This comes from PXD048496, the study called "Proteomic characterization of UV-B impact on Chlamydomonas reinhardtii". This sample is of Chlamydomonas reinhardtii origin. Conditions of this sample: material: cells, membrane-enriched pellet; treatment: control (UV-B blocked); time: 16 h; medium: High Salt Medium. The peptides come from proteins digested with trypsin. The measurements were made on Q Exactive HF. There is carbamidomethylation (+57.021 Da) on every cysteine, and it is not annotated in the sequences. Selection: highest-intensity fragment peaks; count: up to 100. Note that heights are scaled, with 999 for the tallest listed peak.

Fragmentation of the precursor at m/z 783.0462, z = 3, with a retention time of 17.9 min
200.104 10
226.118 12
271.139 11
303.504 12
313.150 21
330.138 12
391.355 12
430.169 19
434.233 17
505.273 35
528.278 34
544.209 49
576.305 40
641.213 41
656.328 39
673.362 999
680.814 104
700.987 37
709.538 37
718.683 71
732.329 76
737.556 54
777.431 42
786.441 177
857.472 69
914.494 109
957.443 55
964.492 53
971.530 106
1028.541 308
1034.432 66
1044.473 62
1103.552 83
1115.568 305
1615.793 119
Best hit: AAGSGALGM[Oxidation]PGASSTSGGGALPAASATR (almost certain)
PTMs: oxidation on M9; Chemical formula: C94H159N31O37S; Precursor error: -2.8 ppm; Matched intensity: 79%; Backbone bonds with an ion: 15 of 27; Neutral mass: 2346.117 Da; Order not fixed by the main ion series: A1-G3, S4-L7, G8-M9, P10-A12, S14-T15, S25-R28
Fragment annotation: 200.104 b3, 226.118 int. PGA, 313.150 int. PGAS, 434.233 y4, 505.273 y5, 528.278 b7, 576.305 y6, 656.328 y7-NH3, 673.362 y7, 732.329 b9, 786.441 y8, 857.472 y9, 914.494 y10, 957.443 b12, 971.530 y11, 1028.541 y12, 1044.473 b13, 1115.568 y13, 1615.793 y19